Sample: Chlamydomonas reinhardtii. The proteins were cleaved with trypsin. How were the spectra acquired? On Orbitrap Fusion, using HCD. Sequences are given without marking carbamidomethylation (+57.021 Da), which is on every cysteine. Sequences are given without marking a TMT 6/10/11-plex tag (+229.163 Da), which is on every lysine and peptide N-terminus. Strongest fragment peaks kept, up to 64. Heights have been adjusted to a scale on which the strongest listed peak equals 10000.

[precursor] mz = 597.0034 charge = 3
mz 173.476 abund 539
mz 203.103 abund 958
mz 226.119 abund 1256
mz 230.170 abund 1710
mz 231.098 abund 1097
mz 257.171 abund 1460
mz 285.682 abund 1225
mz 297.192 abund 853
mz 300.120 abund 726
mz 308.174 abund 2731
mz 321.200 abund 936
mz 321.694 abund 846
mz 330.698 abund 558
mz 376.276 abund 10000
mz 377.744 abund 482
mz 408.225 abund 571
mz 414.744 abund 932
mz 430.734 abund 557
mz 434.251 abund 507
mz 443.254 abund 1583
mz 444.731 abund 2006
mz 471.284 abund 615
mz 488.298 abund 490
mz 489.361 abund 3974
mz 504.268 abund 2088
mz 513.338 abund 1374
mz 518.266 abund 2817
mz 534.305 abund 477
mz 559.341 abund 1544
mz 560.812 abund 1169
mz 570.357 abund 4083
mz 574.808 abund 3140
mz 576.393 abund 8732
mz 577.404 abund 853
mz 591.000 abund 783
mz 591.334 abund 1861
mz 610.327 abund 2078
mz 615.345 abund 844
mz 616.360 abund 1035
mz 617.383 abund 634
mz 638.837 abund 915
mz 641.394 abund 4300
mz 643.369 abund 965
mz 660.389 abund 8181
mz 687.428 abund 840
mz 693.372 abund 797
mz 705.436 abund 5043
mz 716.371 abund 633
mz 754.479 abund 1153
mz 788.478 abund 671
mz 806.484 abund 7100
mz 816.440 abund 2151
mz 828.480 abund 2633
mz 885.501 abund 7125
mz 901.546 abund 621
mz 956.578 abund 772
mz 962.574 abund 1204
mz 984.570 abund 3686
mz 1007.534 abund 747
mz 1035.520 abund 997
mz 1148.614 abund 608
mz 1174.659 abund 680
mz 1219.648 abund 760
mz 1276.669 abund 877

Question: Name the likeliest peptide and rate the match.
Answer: RNDICFLAGHK
Confidence in the match: almost certain
Alternatives: none in contention

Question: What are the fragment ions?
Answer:
  376.28 y1
  641.39 y4
  570.36 y3
  574.81 b7++
  518.27 b6++
  308.17 b3++
  610.33 b8++
  444.73 b5++
  591.33 precursor-NH3+++
  230.17 tag ion
  257.17 y2++
  513.34 y2
  285.68 y3++
  754.48 y5
  1035.52 b6
  321.20 y4++
  638.84 b9++
  1276.67 b9
  615.35 b3
  591.00 precursor-H2O+++
  1219.65 b8
  1007.53 a6
  1174.66 y8
  901.55 y6
  1148.61 b7
  377.74 y5++

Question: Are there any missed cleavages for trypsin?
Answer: 1 skipped, after R1.

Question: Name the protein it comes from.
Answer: Kazal-like domain-containing protein (CHLRE_14g632450v5, A0A2K3CYT0), residues 984 to 994.

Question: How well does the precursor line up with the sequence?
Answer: The error is +0.7 ppm, given a calculated m/z of 597.0030.

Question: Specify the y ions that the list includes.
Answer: y1, y2, y3, y4, y5, y6 and y8.